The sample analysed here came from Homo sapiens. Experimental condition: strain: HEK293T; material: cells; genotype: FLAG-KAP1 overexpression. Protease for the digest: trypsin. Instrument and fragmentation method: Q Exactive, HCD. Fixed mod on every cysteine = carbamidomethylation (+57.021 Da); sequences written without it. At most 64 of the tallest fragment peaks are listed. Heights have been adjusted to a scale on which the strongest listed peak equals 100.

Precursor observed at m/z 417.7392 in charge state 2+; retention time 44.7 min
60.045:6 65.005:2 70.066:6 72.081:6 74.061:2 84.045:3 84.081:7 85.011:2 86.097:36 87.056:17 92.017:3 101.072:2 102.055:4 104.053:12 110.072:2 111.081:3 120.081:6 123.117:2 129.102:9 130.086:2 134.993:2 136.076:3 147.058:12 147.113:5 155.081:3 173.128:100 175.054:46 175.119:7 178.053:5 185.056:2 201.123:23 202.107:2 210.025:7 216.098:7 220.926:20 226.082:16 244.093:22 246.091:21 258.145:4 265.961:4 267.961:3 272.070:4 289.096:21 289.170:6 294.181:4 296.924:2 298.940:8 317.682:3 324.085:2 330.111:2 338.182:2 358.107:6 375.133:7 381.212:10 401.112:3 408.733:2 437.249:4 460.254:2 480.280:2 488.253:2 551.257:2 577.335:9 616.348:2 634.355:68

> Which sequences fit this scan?
SLGPVSFK
Chance of being right: 99%
Alternatives: n/a

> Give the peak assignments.
60.05 → a1
70.07 → immonium P
72.08 → immonium V
84.08 → immonium K-NH3
86.10 → immonium L/I
120.08 → immonium F
129.10 → y1-H2O
130.09 → y1-NH3
147.11 → y1
155.08 → GP internal
173.13 → a2
201.12 → b2
258.15 → b3
289.17 → y5^2
294.18 → y2
317.68 → y6^2
381.21 → y3
408.73 → parent-H2O^2
480.28 → y4
577.34 → y5
616.35 → y6-H2O
634.36 → y6

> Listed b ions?
b2 and b3.

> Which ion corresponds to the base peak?
It is a2 at m/z 173.128: the first 2 residues (SL), charge 1+, minus CO.

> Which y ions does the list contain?
y1, y2, y3, y4, y5 and y6.